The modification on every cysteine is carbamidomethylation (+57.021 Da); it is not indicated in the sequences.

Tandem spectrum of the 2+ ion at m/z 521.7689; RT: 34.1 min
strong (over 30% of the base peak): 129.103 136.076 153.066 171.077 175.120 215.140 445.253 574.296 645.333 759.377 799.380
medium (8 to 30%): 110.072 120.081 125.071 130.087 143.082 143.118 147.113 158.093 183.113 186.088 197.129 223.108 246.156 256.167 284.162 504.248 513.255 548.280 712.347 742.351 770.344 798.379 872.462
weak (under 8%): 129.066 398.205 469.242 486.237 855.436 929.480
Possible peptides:
  (ac)-AGINAEAQAR | 90%
Chemical formula: C42H71N15O16
Error: +2.8 ppm
Share of listed intensity explained: 63%
Backbone bonds with an ion: 8 of 9
Precursor neutral mass: 1041.523 Da
Peak annotations: 143.082 [a2+]; 153.066 [b2-H2O+]; 158.093 [y1-NH3+]; 171.077 [b2+]; 175.120 [y1+]; 186.088 [int NA]; 246.156 [y2+]; 256.167 [a3+]; 284.162 [b3+]; 398.205 [b4+]; 445.253 [y4+]; 469.242 [b5+]; 513.255 [precursor-NH3++]; 574.296 [y5+]; 645.333 [y6+]; 742.351 [y7-NH3+]; 759.377 [y7+]; 855.436 [y8-NH3+]; 872.462 [y8+]; 929.480 [y9+]

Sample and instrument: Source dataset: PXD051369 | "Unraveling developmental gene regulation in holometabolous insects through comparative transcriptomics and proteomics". The biological source of the sample is Bombyx mori. Conditions of this sample: material: whole animal; time: pupa, day 3 post-pupation; stage: pupa. The peptides come from proteins digested with trypsin. MS2 spectra: HCD, acquired on Orbitrap Exploris 480.